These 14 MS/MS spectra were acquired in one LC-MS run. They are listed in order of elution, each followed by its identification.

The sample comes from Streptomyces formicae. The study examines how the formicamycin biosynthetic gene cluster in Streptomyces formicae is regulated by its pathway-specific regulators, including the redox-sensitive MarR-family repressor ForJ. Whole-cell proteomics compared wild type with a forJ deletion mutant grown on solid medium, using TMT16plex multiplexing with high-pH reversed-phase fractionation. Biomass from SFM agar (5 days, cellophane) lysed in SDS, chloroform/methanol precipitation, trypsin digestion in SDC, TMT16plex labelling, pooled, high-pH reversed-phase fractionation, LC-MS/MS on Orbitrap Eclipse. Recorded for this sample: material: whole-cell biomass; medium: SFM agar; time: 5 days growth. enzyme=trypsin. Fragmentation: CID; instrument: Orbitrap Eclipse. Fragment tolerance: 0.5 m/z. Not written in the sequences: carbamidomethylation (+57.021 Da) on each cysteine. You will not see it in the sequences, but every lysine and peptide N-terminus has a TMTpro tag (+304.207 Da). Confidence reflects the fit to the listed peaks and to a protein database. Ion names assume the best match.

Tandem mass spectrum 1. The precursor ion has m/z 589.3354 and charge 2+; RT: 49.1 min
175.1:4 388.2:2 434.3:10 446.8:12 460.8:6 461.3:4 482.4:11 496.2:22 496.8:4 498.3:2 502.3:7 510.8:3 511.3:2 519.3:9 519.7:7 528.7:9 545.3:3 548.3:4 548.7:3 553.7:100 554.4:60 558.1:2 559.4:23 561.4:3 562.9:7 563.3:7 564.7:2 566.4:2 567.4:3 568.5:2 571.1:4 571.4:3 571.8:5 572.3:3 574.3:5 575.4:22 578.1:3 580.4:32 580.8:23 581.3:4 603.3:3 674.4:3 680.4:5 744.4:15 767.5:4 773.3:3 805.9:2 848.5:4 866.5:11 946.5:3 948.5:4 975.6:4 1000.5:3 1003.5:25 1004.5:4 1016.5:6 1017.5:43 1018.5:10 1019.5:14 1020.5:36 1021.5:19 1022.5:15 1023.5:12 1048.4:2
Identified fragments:
175.1	y1
498.3	y4
744.4	y6
434.3	b1
680.4	b3
767.5	b4
866.5	b5
1003.5	b6
563.3	b2-H2O
848.5	b5-H2O
975.6	a6
580.4	prec-H2O^2
1004.5	b6+i
Assignment: EFVSVHR [high]
Modified residues: only the fixed ones | Calculated mass: 1176.6576 Da | Precursor mass error: -1.1 ppm | Cleavages seen: 5 of 6 | Source protein: N-acylneuraminate cytidylyltransferase (KY5_4997, A0A291QF02) | Precursor neutral mass: 1176.656 Da

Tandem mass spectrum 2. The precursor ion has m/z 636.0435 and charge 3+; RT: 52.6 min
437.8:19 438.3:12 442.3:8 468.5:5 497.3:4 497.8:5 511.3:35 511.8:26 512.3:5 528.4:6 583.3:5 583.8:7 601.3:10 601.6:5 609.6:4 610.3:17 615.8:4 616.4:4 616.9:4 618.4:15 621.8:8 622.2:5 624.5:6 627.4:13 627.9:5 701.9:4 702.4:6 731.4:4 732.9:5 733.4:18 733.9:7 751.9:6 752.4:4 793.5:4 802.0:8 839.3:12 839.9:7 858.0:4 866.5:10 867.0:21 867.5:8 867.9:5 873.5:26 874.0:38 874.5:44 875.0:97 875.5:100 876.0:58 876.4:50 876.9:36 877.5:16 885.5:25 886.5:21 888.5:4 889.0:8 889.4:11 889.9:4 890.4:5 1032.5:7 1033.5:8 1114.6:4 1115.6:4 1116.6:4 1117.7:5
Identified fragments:
731.4	y6
885.5	y8
1032.5	y9
733.4	y10^2
442.3	b1
874.5	b2
437.8	b2^2
511.3	b3^2
701.9	b7^2
802.0	b9^2
867.0	b10^2
Assignment: HKFPGVQVTER [very high]
Modified residues: only the fixed ones | Calculated mass: 1905.1082 Da | Precursor mass error: +0.3 ppm | Cleavages seen: 7 of 10 | Source protein: Universal stress protein family (KY5_7212c, A0A291QK80) | Precursor neutral mass: 1905.109 Da

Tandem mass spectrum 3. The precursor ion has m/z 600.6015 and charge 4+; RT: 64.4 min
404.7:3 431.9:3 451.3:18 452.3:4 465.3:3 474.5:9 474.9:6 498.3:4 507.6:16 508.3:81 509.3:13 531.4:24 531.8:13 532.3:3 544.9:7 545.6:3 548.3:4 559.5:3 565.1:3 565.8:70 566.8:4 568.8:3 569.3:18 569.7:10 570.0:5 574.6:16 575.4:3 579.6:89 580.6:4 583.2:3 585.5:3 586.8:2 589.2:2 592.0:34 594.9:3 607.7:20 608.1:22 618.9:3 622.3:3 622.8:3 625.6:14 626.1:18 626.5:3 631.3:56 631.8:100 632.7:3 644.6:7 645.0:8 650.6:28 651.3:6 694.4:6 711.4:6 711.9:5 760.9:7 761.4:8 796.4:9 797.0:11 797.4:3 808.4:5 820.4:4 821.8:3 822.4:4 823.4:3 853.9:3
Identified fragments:
451.3	y1
508.3	y2
579.6	y3
694.4	y4
808.4	y5
761.4	b8^2
797.0	b9^2
569.7	b10^3
631.8	b12^3
650.6	b13^3
452.3	y1+i
509.3	y2+i
580.6	y3+i
Assignment: KHTIFGEVANDAGK [very high]
Modified residues: only the fixed ones | Calculated mass: 2398.3790 Da | Precursor mass error: -0.9 ppm | Cleavages seen: 6 of 13 | Source protein: Peptidyl-prolyl cis-trans isomerase (KY5_4089, A0A291QC88) | Precursor neutral mass: 2398.377 Da

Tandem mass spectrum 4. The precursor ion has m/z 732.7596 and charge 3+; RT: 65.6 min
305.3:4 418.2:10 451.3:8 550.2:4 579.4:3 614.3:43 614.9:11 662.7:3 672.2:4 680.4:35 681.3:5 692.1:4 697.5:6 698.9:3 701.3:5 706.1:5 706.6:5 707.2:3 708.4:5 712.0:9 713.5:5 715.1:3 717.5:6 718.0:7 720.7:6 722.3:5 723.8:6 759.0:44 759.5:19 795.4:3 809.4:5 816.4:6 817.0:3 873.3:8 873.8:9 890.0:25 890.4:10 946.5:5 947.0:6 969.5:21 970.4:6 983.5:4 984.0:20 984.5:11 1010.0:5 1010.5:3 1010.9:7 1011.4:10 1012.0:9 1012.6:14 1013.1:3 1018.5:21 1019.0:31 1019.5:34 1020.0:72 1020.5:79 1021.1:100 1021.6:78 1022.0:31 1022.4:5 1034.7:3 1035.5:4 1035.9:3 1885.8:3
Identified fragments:
451.3	y1
579.4	y2
680.4	y3
795.4	y4
614.3	y5^2
672.2	y6^2
722.3	y7^2
816.4	y9^2
890.0	y10^2
418.2	b1
969.5	b6
701.3	b7^2
759.0	b8^2
809.4	b9^2
873.8	b10^2
713.5	y7-H2O^2
681.3	y3+i
970.4	b6+i
Assignment: LFSTTDKDTQK [very high]
Modified residues: only the fixed ones | Calculated mass: 2195.2619 Da | Precursor mass error: -2.3 ppm | Cleavages seen: 9 of 10 | Source protein: Bacterial bifunctional deaminase-reductase C-terminal domain-containing protein (KY5_7803, A0A291QM73) | Precursor neutral mass: 2195.257 Da

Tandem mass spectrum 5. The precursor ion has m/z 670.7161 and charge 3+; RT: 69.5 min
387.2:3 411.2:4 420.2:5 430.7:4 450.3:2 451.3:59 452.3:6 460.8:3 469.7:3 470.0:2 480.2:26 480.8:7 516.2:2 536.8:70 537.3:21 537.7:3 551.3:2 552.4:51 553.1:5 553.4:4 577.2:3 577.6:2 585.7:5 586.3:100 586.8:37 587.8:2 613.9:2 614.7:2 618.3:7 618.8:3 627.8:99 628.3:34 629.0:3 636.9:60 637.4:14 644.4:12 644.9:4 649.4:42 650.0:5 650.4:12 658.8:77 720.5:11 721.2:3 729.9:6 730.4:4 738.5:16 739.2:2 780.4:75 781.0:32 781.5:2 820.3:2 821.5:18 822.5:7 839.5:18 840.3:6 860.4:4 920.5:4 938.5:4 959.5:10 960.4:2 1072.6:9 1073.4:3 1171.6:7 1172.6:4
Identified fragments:
451.3	y1
552.4	y2
738.5	y4
839.5	y5
938.5	y6
860.4	b6
959.5	b7
480.2	b7^2
1072.6	b8
536.8	b8^2
1171.6	b9
586.3	b9^2
636.9	b10^2
729.9	b12^2
780.4	b13^2
649.4	y3-H2O
720.5	y4-H2O
821.5	y5-H2O
920.5	y6-H2O
627.8	b10-H2O^2
452.3	y1+i
840.3	y5+i
960.4	b7+i
1073.4	b8+i
1172.6	b9+i
Assignment: QGSPADVLVTADTK [very high]
Modified residues: only the fixed ones | Calculated mass: 2009.1290 Da | Precursor mass error: -1.3 ppm | Cleavages seen: 7 of 13 | Source protein: Molybdenum ABC transporter, periplasmic molybdenum-binding protein ModA (KY5_2512c, A0A291Q6W7) | Precursor neutral mass: 2009.126 Da

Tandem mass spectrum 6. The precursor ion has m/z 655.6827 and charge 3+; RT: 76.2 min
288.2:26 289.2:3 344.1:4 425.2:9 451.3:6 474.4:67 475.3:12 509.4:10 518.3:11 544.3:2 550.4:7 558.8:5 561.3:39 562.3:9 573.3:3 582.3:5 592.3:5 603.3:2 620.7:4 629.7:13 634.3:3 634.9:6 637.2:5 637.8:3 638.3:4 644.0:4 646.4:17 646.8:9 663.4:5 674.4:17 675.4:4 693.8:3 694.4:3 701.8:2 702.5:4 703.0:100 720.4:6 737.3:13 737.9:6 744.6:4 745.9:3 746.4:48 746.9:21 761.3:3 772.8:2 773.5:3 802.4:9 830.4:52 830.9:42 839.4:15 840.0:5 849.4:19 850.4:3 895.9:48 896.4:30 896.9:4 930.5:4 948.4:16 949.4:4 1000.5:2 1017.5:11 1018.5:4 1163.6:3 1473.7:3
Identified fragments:
288.2	y2
474.4	y3
561.3	y4
674.4	y5
802.4	y6
1017.5	y8
558.8	y9^2
592.3	b3
663.4	b4
720.4	b5
849.4	b6
425.2	b6^2
948.4	b7
518.3	b8^2
1163.6	b9
582.3	b9^2
646.4	b10^2
703.0	b11^2
746.4	b12^2
839.4	b13^2
895.9	b14^2
544.3	y4-NH3
1000.5	y8-NH3
573.3	b9-H2O^2
1473.7	b12-H2O
737.3	b12-H2O^2
830.4	b13-H2O^2
509.4	y8^2 or b8-H2O^2
475.3	y3+i
562.3	y4+i
675.4	y5+i
850.4	b6+i
949.4	b7+i
1018.5	y8+i
Assignment: SAEAGEVSQQLSWIR [very high]
Modified residues: only the fixed ones | Calculated mass: 1964.0288 Da | Precursor mass error: -1.3 ppm | Cleavages seen: 12 of 14 | Source protein: N-formylglutamate deformylase (KY5_5109, A0A291QF31) | Precursor neutral mass: 1964.026 Da

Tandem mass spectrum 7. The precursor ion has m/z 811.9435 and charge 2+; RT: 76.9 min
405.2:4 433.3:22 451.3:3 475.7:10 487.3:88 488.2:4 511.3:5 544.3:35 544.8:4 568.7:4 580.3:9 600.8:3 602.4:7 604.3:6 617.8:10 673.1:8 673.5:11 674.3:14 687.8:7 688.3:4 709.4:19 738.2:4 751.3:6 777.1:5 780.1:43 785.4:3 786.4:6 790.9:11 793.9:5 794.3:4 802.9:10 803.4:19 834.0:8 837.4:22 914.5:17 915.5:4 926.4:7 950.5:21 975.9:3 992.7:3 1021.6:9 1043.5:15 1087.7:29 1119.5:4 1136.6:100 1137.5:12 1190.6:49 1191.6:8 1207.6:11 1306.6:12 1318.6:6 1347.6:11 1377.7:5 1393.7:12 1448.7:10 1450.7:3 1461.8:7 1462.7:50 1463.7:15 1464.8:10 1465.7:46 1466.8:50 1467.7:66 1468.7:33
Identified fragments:
487.3	y5
602.4	y6
673.5	y7
786.4	y8
914.5	y9
1043.5	y10
1190.6	y11
433.3	b1
580.3	b2
709.4	b3
837.4	b4
950.5	b5
1021.6	b6
1136.6	b7
1207.6	b8
1306.6	b9
1377.7	b10
1448.7	b11
1119.5	b7-NH3
405.2	a1
802.9	prec-H2O^2
488.2	y5+i
915.5	y9+i
1137.5	b7+i
1191.6	y11+i
Assignment: QFEQIADAVAAR [very high]
Modified residues: only the fixed ones | Calculated mass: 1621.8749 Da | Precursor mass error: -1.5 ppm | Cleavages seen: 11 of 11 | Source protein: NACHT domain-containing protein (KY5_5714c, A0A291QGJ9) | Precursor neutral mass: 1621.872 Da

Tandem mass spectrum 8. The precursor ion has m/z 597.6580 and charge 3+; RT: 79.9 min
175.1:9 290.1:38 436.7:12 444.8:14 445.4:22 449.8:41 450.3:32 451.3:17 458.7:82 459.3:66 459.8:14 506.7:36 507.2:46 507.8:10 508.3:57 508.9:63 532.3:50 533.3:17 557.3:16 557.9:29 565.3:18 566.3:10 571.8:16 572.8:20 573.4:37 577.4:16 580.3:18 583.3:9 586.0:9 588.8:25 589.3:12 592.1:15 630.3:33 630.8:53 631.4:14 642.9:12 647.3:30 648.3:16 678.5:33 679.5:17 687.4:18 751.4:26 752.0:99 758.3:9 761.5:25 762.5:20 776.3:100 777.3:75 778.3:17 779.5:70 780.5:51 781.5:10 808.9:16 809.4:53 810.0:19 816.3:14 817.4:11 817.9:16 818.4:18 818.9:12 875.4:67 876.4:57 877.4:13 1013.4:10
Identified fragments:
175.1	y1
290.1	y2
532.3	y4
647.3	y5
776.3	y6
875.4	y7
506.7	y8^2
557.3	y9^2
565.3	b2
678.5	b3
779.5	b4
458.7	b5^2
508.3	b6^2
572.8	b7^2
630.8	b8^2
751.4	b10^2
809.4	b11^2
758.3	y6-H2O
761.5	b4-H2O
533.3	y4+i
648.3	y5+i
679.5	b3+i
Assignment: FLLTHVEDIEDR [very high]
Modified residues: only the fixed ones | Calculated mass: 1789.9535 Da | Precursor mass error: -0.7 ppm | Cleavages seen: 9 of 11 | Source protein: GGDEF domain protein (KY5_3684c, A0A291QAQ3) | Precursor neutral mass: 1789.952 Da

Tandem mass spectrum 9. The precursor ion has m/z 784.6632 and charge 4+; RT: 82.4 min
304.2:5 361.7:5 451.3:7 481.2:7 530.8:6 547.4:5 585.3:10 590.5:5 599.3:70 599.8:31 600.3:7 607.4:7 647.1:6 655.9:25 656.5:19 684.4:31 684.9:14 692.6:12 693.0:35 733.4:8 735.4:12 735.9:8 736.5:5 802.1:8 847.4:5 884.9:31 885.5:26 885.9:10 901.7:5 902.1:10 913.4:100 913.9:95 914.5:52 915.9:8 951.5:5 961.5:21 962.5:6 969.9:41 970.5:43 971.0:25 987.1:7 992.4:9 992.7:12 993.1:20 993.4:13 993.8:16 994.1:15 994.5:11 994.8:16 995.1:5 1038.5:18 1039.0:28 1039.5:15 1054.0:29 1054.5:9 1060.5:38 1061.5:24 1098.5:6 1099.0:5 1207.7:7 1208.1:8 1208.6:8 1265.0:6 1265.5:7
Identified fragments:
451.3	y1
607.4	y2
304.2	y2^2
361.7	y3^2
735.4	y9^2
884.9	y12^2
913.4	y13^2
970.5	y14^2
1039.0	y15^2
693.0	y15^3
901.7	y21^3
547.4	b2
733.4	b4
847.4	b5
961.5	b6
1060.5	b7
599.3	b8^2
655.9	b9^2
684.4	b10^2
915.9	b14^2
1265.0	b20^2
962.5	b6+i
1061.5	b7+i
Assignment: ELGENNVHIGPSDYVAWLDDRK [very high]
Modified residues: only the fixed ones | Calculated mass: 3134.6282 Da | Precursor mass error: -1.4 ppm | Cleavages seen: 14 of 21 | Source protein: Inositol-1-phosphate synthase (KY5_4044, A0A291QBR0) | Precursor neutral mass: 3134.624 Da

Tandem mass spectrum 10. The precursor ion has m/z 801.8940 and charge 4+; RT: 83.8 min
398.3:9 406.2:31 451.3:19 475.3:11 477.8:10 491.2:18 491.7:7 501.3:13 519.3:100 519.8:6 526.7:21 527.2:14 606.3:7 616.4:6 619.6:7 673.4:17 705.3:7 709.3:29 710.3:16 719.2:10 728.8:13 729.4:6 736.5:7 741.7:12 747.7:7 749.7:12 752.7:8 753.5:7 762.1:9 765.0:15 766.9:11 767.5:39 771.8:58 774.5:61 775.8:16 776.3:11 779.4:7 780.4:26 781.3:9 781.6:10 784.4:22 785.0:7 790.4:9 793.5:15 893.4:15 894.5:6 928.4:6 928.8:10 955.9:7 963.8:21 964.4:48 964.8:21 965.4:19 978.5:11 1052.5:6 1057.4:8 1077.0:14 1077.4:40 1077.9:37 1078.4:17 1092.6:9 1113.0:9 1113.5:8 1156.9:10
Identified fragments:
475.3	y4
709.3	y6
780.4	y7
1092.6	y10
775.8	y14^2
1077.4	y19^2
398.3	b5^2
491.2	b6^2
1052.5	b7
526.7	b7^2
928.4	b14^2
1156.9	b18^2
893.4	y8 or b13^2
963.8	y17^2 or b15^2
710.3	y6+i
781.3	y7+i
Assignment: APHANWAPEDFDEAAWQAIAPHAQTR [high]
Modified residues: only the fixed ones | Calculated mass: 3203.5498 Da | Precursor mass error: -0.9 ppm | Cleavages seen: 10 of 25 | Source protein: Glutamate--tRNA ligase (gltX, A0A291QH24) | Precursor neutral mass: 3203.547 Da

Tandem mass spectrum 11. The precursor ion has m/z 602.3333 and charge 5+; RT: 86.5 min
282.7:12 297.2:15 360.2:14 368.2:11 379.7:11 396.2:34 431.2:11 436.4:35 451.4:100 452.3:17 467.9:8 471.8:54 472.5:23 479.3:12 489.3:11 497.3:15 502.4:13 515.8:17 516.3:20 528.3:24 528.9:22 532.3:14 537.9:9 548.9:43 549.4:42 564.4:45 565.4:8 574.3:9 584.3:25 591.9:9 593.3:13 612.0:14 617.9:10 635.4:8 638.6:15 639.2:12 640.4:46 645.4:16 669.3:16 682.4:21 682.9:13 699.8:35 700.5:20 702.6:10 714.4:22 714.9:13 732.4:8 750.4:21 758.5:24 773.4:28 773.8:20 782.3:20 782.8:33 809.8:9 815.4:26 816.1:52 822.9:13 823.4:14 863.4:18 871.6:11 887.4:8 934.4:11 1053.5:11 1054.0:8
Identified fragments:
451.4	y1
564.4	y2
732.4	y11^2
635.4	b9^2
699.8	b10^2
773.4	b11^2
822.9	b12^2
887.4	b13^2
1053.5	b16^2
645.4	y3-H2O
452.3	y1+i
565.4	y2+i
Assignment: RPATDVPEVEFVECATPAAVLK [very high]
Modified residues: only the fixed ones | Calculated mass: 3006.6345 Da | Precursor mass error: -1.5 ppm | Cleavages seen: 8 of 21 | Source protein: Putative two-component system response regulator (KY5_2137, A0A291Q6N4) | Precursor neutral mass: 3006.630 Da

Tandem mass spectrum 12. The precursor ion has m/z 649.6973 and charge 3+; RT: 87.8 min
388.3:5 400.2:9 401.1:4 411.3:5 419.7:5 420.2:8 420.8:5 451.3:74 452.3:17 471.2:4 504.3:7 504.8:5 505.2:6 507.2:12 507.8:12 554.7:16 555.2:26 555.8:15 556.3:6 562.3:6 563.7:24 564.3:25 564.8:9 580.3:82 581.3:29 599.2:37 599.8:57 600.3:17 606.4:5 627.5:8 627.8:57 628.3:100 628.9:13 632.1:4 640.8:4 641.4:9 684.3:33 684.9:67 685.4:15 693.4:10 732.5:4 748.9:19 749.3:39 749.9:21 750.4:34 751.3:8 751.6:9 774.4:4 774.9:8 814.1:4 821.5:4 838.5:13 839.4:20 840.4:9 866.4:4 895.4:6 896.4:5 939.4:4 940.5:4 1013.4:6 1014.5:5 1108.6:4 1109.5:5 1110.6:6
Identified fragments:
451.3	y1
580.3	y2
693.4	y3
821.5	y5
411.3	y5^2
866.4	b5
1013.4	b6
507.2	b6^2
563.7	b7^2
599.8	b8^2
627.8	b9^2
684.3	b10^2
749.3	b11^2
562.3	y2-H2O
732.5	y4-H2O
554.7	b7-H2O^2
838.5	a5
452.3	y1+i
581.3	y2+i
1014.5	b6+i
Assignment: EVM[Oxidation]DAFLAGLEK [very high]
Modified residues: oxidation on M3 | Calculated mass: 1946.0680 Da | Precursor mass error: +1.1 ppm | Cleavages seen: 7 of 11 | Source protein: Transaldolase (tal, A0A291Q5R4) | Precursor neutral mass: 1946.070 Da

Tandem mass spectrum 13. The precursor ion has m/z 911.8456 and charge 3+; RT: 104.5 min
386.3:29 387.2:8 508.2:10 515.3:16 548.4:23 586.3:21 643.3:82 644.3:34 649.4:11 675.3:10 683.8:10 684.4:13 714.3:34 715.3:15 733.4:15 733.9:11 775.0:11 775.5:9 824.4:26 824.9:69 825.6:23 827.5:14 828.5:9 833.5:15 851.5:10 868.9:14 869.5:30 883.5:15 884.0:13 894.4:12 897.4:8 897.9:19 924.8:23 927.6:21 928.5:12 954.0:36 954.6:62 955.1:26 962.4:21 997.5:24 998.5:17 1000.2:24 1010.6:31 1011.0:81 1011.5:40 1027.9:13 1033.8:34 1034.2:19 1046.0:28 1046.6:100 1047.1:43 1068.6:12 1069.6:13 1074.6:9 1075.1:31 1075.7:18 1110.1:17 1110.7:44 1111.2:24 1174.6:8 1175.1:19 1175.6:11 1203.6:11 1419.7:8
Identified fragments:
386.3	y4
515.3	y5
586.3	y6
643.3	y7
714.3	y8
827.5	y9
997.5	y11
1068.6	y12
684.4	y15^2
927.6	b7
733.4	b13^2
833.5	b15^2
869.5	b16^2
897.9	b17^2
1011.0	b19^2
1046.6	b20^2
1075.1	b21^2
1110.1	b22^2
1175.1	b23^2
1203.6	b24^2
775.0	b14-H2O^2
387.2	y4+i
644.3	y7+i
715.3	y8+i
928.5	b7+i
998.5	y11+i
Assignment: VAQAPGVPEAAAVTVAGLLAGAEGPGR [high]
Modified residues: only the fixed ones | Calculated mass: 2732.5146 Da | Precursor mass error: +0.1 ppm | Cleavages seen: 13 of 26 | Source protein: RecD-like DNA helicase YrrC (KY5_1504, A0A291Q4J5) | Precursor neutral mass: 2732.515 Da

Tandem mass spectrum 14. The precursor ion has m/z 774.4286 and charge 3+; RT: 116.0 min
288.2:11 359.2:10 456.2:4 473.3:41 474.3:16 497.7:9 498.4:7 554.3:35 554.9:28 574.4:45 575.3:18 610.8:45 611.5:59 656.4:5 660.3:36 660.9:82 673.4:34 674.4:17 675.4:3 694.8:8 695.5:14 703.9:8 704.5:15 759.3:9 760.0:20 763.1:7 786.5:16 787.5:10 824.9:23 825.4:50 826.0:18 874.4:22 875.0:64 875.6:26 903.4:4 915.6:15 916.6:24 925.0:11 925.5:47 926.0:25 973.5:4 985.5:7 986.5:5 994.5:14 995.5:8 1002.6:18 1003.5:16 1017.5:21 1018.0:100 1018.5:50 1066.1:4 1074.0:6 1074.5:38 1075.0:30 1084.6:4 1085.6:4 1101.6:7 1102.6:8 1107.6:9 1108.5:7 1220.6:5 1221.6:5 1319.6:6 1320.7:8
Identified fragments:
288.2	y2
359.2	y3
473.3	y4
574.4	y5
673.4	y6
786.5	y7
915.6	y8
1002.6	y9
1101.6	y10
994.5	b6
497.7	b6^2
1107.6	b7
554.3	b7^2
1220.6	b8
1319.6	b9
660.3	b9^2
703.9	b10^2
825.4	b12^2
875.0	b13^2
925.5	b14^2
1018.0	b16^2
1074.5	b17^2
456.2	y4-NH3
656.4	y6-NH3
985.5	y9-NH3
1084.6	y10-NH3
759.3	b11-H2O^2
474.3	y4+i
575.3	y5+i
674.4	y6+i
787.5	y7+i
986.5	y9-NH3+i
995.5	b6+i
1108.5	b7+i
1221.6	b8+i
Assignment: LCDTAELLVSELVTNALR [high]
Modified residues: only the fixed ones | Calculated mass: 2320.2633 Da | Precursor mass error: +0.3 ppm | Cleavages seen: 12 of 17 | Source protein: Serine phosphatase RsbU, regulator of sigma subunit (KY5_5192, A0A291QEI0) | Precursor neutral mass: 2320.264 Da